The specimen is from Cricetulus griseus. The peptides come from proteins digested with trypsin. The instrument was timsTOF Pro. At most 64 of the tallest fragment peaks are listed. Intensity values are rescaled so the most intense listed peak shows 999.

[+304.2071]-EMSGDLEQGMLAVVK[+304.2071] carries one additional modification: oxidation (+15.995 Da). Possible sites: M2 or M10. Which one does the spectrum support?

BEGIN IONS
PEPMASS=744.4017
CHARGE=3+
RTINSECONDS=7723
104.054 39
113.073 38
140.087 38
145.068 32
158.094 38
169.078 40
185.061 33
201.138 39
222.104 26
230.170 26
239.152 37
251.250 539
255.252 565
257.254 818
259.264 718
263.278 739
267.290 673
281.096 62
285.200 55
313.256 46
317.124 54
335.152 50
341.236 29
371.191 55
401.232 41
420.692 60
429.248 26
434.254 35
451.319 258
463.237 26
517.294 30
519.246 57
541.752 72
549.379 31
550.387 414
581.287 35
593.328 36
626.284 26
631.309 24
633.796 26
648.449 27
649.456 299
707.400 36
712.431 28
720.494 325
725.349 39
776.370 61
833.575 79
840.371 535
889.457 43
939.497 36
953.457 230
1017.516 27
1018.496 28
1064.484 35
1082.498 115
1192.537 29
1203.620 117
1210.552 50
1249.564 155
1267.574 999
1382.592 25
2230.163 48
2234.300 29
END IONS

Fits M2, not M10: b5 at 840.371, b6 at 953.457 and b9 at 1267.574. Modification site M2, peptide [+304.2071]-EM[+15.9949]SGDLEQGMLAVVK[+304.2071].

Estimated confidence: 99%
Fragment matches: 451.319 [y1]; 550.387 [y2]; 649.456 [y3]; 720.494 [y4]; 833.575 [y5]; 434.254 [b1]; 581.287 [b2]; 725.349 [b4]; 840.371 [b5]; 953.457 [b6]; 1082.498 [b7]; 1210.552 [b8]; 1267.574 [b9]; 517.294 [b2-CH4SO]; 776.370 [b5-CH4SO]; 889.457 [b6-CH4SO]; 1018.496 [b7-CH4SO]; 1064.484 [b7-H2O]; 1192.537 [b8-H2O]; 1249.564 [b9-H2O]; 371.191 [int. LEQ]; 104.054 [Imm-M]